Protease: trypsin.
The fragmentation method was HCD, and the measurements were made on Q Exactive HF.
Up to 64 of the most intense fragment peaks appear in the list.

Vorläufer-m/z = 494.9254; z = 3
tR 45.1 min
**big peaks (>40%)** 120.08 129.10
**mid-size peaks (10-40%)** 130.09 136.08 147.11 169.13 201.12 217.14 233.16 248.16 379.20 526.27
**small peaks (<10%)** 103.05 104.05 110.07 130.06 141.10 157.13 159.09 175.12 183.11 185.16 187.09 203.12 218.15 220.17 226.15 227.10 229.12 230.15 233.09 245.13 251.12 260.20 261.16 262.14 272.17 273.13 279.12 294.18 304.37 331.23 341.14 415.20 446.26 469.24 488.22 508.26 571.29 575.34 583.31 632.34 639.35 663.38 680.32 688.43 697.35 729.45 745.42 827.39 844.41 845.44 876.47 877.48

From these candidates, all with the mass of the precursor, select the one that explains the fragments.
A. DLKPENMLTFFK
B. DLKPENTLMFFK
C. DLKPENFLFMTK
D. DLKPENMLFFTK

C, peptide DLKPENFLFMTK. Matched b and y ions: 5 for A, 5 for B, 9 for C and 5 for D.

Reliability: secure
Ion assignments: 104.05 imm M; 120.08 imm F; 129.10 y1-H2O; 130.09 y1-NH3; 147.11 y1; 201.12 a2; 226.15 KP internal; 227.10 PE internal; 229.12 b2; 230.15 y2-H2O; 233.09 MT internal; 233.16 FL-CO internal; 248.16 y2; 251.12 FM-CO internal; 261.16 FL internal; 279.12 FM internal; 341.14 PEN internal; 379.20 y3; 469.24 KPEN internal; 508.26 y4-H2O; 526.27 y4; 583.31 b5; 639.35 y5; 680.32 b6-NH3; 697.35 b6; 827.39 b7-NH3; 844.41 b7